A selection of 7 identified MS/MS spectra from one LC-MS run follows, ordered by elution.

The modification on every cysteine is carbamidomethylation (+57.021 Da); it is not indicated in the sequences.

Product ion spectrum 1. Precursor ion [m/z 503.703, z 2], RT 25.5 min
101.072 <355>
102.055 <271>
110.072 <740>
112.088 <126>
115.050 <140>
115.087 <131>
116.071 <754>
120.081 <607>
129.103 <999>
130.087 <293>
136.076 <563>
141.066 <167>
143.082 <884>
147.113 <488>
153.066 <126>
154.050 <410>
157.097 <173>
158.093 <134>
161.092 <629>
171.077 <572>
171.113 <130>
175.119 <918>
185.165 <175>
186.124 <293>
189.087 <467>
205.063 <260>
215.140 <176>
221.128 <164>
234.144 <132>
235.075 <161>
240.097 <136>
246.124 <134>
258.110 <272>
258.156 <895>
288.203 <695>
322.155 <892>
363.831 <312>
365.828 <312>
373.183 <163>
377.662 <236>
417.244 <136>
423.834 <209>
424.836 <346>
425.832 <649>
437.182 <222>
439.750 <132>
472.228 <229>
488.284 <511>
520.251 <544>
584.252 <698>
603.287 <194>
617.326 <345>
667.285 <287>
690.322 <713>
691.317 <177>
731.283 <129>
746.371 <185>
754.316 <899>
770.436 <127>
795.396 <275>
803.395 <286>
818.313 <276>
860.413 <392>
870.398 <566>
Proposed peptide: STSM[Oxidation]FDM[Oxidation]R
Match confidence: almost certain
Matched intensity: 36%
Organism: Homo sapiens
Observed mass: 1005.391 Da
Interpreted peaks: 175.119 (y1), 754.316 (y6-CH4SO), 258.156 (y2-CH4SO), 322.155 (y2), 584.252 (y4), 161.092 (a2), 120.081 (imm F), 171.077 (b2-H2O), 520.251 (y4-CH4SO), 189.087 (b2), 667.285 (y5-CH4SO), 818.313 (y6), 258.110 (b3-H2O), 437.182 (y3), 373.183 (y3-CH4SO), 158.093 (y1-NH3), 731.283 (y5), 112.088 (imm R-NH3)
Apparently also in the isolation window: M[Oxidation]GGEEAEIR (2+), giving 205.063 (b2), 288.203 (y2), 417.244 (y3), 488.284 (y4), 617.326 (y5), 746.371 (y6), 803.395 (y7), 860.413 (y8)

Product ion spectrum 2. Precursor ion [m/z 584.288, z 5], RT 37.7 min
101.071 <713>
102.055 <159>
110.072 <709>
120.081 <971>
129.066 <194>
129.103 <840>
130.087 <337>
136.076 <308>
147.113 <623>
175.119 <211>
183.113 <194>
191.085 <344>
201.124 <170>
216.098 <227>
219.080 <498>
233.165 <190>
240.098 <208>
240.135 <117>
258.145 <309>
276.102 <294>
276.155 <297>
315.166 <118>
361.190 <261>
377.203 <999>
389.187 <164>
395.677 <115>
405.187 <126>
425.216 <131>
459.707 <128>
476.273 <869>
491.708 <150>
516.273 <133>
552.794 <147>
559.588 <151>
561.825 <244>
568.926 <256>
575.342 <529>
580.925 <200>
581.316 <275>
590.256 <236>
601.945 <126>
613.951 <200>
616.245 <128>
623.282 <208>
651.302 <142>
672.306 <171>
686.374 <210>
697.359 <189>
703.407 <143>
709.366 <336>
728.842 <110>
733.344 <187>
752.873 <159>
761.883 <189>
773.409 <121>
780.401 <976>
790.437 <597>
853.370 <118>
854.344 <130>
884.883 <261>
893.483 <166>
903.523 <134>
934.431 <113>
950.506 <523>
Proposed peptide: M[Oxidation]PSHQGAEQQQQQHHVFISQVVTEK
Match confidence: almost certain
Matched intensity: 58%
Organism: Homo sapiens
Observed mass: 2916.404 Da
Interpreted peaks: 377.203 (y3), 120.081 (imm F), 476.273 (y4), 129.103 (y1-H2O), 101.071 (imm Q), 110.072 (imm H), 147.113 (y1), 790.437 (y7), 575.342 (y5), 130.087 (y1-NH3), 258.145 (y2-H2O), 276.155 (y2), 884.883 (b15++), 590.256 (b15+++), 216.098 (int(SQ)), 686.374 (y6-NH3), 623.282 (b16+++), 183.113 (int(IS-H2O)), 129.066 (int(GA)), 672.306 (b17+++), 201.124 (int(IS)), 102.055 (imm E), 491.708 (b9++), 703.407 (y6), 903.523 (y8), 854.344 (b8), 405.187 (b4-CH4SO), 773.409 (y7-NH3), 315.166 (int(SQV)), 934.431 (b16++)

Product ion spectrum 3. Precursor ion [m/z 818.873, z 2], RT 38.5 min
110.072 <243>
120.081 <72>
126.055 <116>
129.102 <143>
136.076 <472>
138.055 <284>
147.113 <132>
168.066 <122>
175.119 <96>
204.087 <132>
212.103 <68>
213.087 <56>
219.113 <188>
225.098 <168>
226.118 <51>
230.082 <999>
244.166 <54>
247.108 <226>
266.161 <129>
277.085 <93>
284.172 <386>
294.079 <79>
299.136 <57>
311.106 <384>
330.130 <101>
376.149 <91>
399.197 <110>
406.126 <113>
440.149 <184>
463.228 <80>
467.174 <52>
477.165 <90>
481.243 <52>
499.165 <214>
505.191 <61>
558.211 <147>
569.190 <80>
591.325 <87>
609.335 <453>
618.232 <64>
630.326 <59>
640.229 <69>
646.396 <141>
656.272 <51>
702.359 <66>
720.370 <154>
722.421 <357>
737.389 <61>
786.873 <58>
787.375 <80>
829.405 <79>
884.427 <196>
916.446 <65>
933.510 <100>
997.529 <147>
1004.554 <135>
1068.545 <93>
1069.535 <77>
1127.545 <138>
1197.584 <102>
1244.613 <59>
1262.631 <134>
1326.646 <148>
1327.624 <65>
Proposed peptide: YM[Oxidation]EEAIM[Oxidation]QPLDHK
Match confidence: almost certain
Matched intensity: 52%
Organism: Homo sapiens
Observed mass: 1635.731 Da
Interpreted peaks: 136.076 (imm Y), 609.335 (y5), 284.172 (y2), 311.106 (b2), 110.072 (imm H), 247.108 (b2-CH4SO), 884.427 (y7), 440.149 (b3), 720.370 (y6-NH3), 1326.646 (y11), 129.102 (y1-H2O), 1004.554 (y9-CH4SO), 1262.631 (y11-CH4SO), 147.113 (y1), 266.161 (y2-H2O), 406.126 (int(M[Oxidation]EE)), 399.197 (y3), 1197.584 (y10), 330.130 (int(EEA)), 933.510 (y8-CH4SO), 1068.545 (y9), 376.149 (b3-CH4SO), 477.165 (int(M[Oxidation]EEA)), 591.325 (y5-H2O), 569.190 (b4), 463.228 (int(PLDH)), 787.375 (precursor-CH4SO++ M+1), 640.229 (b5), 737.389 (y6), 505.191 (b4-CH4SO), 786.873 (precursor-CH4SO++)

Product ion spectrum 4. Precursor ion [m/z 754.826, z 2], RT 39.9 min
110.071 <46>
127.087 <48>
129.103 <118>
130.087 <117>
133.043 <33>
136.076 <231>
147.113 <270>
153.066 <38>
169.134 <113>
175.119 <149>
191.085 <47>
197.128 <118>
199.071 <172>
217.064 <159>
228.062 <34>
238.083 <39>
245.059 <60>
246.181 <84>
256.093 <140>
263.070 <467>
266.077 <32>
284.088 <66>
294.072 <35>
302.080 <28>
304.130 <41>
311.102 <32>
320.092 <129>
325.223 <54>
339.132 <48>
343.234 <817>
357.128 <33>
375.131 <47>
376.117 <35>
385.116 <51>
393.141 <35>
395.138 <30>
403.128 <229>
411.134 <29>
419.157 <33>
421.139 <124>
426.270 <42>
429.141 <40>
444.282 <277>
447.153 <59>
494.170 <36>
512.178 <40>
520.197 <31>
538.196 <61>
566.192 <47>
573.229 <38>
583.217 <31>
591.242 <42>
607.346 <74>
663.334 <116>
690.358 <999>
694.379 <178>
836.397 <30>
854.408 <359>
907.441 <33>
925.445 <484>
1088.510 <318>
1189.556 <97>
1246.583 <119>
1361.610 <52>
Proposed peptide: M[Oxidation]DGTYACSYTPVK
Match confidence: almost certain
Matched intensity: 70%
Organism: Homo sapiens
Observed mass: 1507.637 Da
Interpreted peaks: 343.234 (y3), 925.445 (y8), 263.070 (b2), 854.408 (y7), 1088.510 (y9), 444.282 (y4), 147.113 (y1), 136.076 (imm Y), 403.128 (b4-H2O), 694.379 (y6), 199.071 (b2-CH4SO), 256.093 (b3-CH4SO), 320.092 (b3), 421.139 (b4), 1246.583 (y11), 129.103 (y1-H2O), 197.128 (int(PV)), 130.087 (y1-NH3), 169.134 (int(PV-CO)), 1189.556 (y10), 246.181 (y2), 607.346 (y5), 245.059 (b2-H2O), 325.223 (y3-H2O), 1361.610 (y12), 566.192 (b5-H2O), 426.270 (y4-H2O), 591.242 (b6-CH4SO), 512.178 (int(CSYT)), 393.141 (a4), 907.441 (y8-H2O), 133.043 (imm C(cam)), 395.138 (int(YAC)), 836.397 (y7-H2O), 411.134 (int(CSY)), 302.080 (b3-H2O)

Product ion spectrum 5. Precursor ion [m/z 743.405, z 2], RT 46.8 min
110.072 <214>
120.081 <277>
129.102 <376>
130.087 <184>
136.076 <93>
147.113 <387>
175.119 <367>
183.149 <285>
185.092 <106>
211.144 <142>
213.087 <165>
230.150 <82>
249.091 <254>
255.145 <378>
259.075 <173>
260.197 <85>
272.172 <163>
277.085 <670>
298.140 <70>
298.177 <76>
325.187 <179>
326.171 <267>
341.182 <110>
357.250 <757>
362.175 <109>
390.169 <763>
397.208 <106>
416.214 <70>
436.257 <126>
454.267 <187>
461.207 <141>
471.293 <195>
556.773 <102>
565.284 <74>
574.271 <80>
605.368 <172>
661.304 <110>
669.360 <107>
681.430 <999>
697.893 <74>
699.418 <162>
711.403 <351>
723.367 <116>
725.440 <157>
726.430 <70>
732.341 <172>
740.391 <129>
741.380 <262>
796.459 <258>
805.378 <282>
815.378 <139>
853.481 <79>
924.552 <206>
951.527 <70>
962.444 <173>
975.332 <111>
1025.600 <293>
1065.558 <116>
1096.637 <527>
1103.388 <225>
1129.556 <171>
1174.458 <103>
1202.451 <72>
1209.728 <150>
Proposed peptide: M[Oxidation]EIATKDPLNPIK
Match confidence: almost certain
Matched intensity: 71%
Organism: Homo sapiens
Observed mass: 1484.795 Da
Interpreted peaks: 681.430 (y6), 390.169 (b3), 357.250 (y3), 277.085 (b2), 1096.637 (y10), 147.113 (y1), 129.102 (y1-H2O), 711.403 (precursor-CH4SO++), 1025.600 (y9), 183.149 (int(PL-CO)), 805.378 (b7), 326.171 (b3-CH4SO), 741.380 (b7-CH4SO), 796.459 (y7), 249.091 (a2), 924.552 (y8), 471.293 (y4), 454.267 (y4-NH3), 130.087 (y1-NH3), 325.187 (int(PLN)), 259.075 (b2-H2O), 605.368 (y11++), 1129.556 (b10), 213.087 (b2-CH4SO), 1209.728 (y11), 211.144 (int(PL)), 461.207 (b4), 1065.558 (b10-CH4SO), 341.182 (int(KDP)), 362.175 (a3), 397.208 (b4-CH4SO), 556.773 (b10-NH3++), 260.197 (y2), 230.150 (int(TK)), 565.284 (b10++), 416.214 (int(ATKD))

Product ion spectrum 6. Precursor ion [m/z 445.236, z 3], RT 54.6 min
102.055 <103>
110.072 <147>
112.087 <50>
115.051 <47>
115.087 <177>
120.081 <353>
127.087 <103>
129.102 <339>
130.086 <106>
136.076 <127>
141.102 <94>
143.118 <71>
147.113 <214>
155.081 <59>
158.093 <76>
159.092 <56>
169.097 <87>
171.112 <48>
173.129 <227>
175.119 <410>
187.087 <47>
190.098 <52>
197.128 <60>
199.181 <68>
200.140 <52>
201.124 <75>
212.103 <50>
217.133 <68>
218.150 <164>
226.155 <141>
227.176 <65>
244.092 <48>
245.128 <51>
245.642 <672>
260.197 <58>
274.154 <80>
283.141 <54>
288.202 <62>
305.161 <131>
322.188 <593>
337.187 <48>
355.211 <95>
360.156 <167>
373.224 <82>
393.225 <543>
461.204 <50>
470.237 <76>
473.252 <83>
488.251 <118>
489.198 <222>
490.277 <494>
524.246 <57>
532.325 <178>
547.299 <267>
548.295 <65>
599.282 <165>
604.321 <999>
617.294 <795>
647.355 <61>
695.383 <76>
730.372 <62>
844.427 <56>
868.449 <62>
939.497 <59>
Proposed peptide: KPFDEIGGPAFR
Match confidence: almost certain
Matched intensity: 73%
Organism: Homo sapiens
Observed mass: 1332.686 Da
Interpreted peaks: 604.321 (y6), 617.294 (b5), 245.642 (y4++), 322.188 (y2), 393.225 (y3), 490.277 (y4), 175.119 (y1), 120.081 (imm F), 547.299 (y5), 489.198 (int(PFDE)), 360.156 (int(PFD)), 599.282 (b5-H2O), 226.155 (b2), 305.161 (y2-NH3), 488.251 (b4), 127.087 (int(GP-CO)), 102.055 (imm E), 355.211 (b3-H2O), 141.102 (int(PA-CO)), 169.097 (int(PA)), 473.252 (y4-NH3), 373.224 (b3), 274.154 (y5++), 158.093 (y1-NH3), 470.237 (b4-H2O), 143.118 (int(IG-CO)), 217.133 (int(PF-CO)), 730.372 (b6), 155.081 (int(GP)), 844.427 (b8), 283.141 (int(GGPA)), 245.128 (int(PF)), 212.103 (int(GGP)), 112.087 (imm R-NH3), 171.112 (int(IG)), 115.051 (int(GG))

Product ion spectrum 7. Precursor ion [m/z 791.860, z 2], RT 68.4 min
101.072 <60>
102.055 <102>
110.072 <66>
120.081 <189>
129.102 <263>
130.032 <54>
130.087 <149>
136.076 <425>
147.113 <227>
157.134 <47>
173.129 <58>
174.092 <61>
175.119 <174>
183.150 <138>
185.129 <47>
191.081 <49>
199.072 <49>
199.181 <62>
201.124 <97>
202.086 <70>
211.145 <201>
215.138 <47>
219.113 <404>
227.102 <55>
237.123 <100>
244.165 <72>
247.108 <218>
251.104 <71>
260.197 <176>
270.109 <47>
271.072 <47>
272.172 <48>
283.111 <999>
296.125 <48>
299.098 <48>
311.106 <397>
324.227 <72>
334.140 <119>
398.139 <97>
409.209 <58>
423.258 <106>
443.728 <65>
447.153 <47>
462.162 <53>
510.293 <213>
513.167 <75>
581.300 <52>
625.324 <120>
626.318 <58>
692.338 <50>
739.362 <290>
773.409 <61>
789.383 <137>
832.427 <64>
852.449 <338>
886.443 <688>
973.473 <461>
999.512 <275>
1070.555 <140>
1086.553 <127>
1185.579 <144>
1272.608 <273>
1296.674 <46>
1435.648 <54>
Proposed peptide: M[Oxidation]YSDAFLNDSYLK
Match confidence: almost certain
Matched intensity: 59%
Observed mass: 1581.705 Da
Interpreted peaks: 283.111 (a2), 136.076 (imm Y), 219.113 (int(AF)), 311.106 (b2), 852.449 (y7), 739.362 (y6), 999.512 (y8), 1272.608 (y11), 129.102 (y1-H2O), 147.113 (y1), 247.108 (b2-CH4SO), 510.293 (y4), 120.081 (imm F), 260.197 (y2), 130.087 (y1-NH3), 1185.579 (y10), 1070.555 (y9), 625.324 (y5), 334.140 (b3-CH4SO), 423.258 (y3), 398.139 (b3), 513.167 (b4), 251.104 (int(YS))

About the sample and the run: The biological material was derived from Homo sapiens. VCaP cells lysed in 5% SDS, trypsin digestion (S-trap), high-pH reverse phase fractionation into 6 fractions, 2 h nanoLC-MS/MS on Q Exactive Plus, label-free quantification with MaxQuant. Experimental condition: strain: VCaP; material: prostate cancer cell line. Cleavage enzyme: trypsin. Tandem mass spectra were obtained on Q Exactive Plus by means of HCD fragmentation.